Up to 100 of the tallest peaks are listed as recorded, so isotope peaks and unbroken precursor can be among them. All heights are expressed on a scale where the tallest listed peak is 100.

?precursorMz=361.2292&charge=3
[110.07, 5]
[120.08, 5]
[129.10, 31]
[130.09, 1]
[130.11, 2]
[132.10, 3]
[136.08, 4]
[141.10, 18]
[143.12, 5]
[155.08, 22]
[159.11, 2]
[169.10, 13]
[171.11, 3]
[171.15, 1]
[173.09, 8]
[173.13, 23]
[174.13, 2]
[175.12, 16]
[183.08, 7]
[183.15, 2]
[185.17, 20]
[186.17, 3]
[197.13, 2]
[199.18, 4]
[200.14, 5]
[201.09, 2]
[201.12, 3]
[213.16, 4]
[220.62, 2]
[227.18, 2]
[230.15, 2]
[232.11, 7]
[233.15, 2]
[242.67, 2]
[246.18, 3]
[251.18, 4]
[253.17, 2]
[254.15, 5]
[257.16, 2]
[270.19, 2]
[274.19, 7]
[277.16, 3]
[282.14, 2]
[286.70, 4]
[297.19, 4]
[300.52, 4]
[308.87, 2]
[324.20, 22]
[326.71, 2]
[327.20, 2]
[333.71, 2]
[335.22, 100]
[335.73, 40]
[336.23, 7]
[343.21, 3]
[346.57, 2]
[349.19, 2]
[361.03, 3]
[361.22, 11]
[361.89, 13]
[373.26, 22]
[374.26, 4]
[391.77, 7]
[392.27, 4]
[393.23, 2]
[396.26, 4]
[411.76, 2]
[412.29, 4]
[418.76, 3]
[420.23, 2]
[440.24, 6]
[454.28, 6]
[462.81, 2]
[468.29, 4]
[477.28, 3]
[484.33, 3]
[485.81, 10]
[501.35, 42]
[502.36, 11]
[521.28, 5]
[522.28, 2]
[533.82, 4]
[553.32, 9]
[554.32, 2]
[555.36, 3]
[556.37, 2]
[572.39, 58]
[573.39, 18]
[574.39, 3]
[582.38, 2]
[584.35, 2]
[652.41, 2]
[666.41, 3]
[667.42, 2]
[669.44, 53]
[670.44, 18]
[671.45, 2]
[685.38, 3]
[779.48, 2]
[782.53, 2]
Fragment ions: internal-PA-CO = 141.10, internal-AV-CO = 143.12, internal-PA = 169.10, internal-AV = 171.11, a_2 = 173.09, y_1 = 175.12, b_2-H2O = 183.08, internal-VI-CO = 185.17, internal-VI-CO 13C = 186.17, internal-AK = 200.14, b_2 = 201.09, internal-VI = 213.16, y_4-NH3²⁺ = 242.67, y_4²⁺ = 251.18, y_2-NH3 = 257.16, y_2 = 274.19, b_3-H2O = 282.14, y_5²⁺ = 286.70, internal-PAK = 297.19, y_6-NH3²⁺ = 326.71, y_6²⁺ = 335.22, y_6²⁺ 13C = 335.73, y_6²⁺ 13C2 = 336.23, y_3 = 373.26, y_3 13C = 374.26, y_7²⁺ = 391.77, y_7²⁺ 13C = 392.27, internal-PAKV = 396.26, b_9²⁺ = 454.28, y_4-NH3 = 484.33, y_4 = 501.35, y_4 13C = 502.36, y_5-NH3 = 555.36, y_5-NH3 13C = 556.37, y_5 = 572.39, y_5 13C = 573.39, y_5 13C2 = 574.39, y_6-NH3 = 652.41, y_6 = 669.44, y_6 13C = 670.44, y_6 13C2 = 671.45, y_7 = 782.53
Peptide call: EAVIPAKVVR
Certainty: 99%
Modified residues: none; Chemical formula: C49H88N14O13; Calculated mass: 1080.6655 Da; Share of listed intensity explained: 66%; Bonds covered: 8 of 9; From protein: 3-hydroxy-3-methylglutaryl-coenzyme A reductase (HMGCR, P04035); Protein positions: 709-718; Organism: Homo sapiens; Precursor neutral mass: 1080.666 Da

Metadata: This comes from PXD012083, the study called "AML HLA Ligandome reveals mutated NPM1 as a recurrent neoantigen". Material from Homo sapiens was analysed. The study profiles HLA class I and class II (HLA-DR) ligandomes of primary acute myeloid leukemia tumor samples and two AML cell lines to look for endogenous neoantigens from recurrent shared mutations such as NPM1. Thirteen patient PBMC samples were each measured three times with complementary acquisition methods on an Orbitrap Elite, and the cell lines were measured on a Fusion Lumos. The sample: clinical group: acute myeloid leukemia; extract: HLA-bound peptides (immunoprecipitation). No digest: the peptides were measured without adding a protease. The method of fragmentation was HCD.